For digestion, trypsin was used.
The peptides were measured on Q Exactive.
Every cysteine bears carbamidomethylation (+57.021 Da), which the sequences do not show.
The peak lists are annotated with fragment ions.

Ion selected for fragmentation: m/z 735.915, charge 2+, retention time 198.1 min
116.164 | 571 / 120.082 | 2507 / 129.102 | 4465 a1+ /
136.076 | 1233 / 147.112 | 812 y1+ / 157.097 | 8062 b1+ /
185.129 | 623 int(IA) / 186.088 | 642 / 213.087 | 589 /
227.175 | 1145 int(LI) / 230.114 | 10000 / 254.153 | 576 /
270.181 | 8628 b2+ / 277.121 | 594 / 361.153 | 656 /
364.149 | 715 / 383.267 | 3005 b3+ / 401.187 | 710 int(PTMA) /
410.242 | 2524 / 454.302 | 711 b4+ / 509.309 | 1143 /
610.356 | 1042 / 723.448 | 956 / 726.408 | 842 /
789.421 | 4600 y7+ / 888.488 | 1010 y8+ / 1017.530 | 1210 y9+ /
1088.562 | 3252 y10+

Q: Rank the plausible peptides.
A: (carb)-ILIAEVPTMAIEK
Conf.: strong, 90%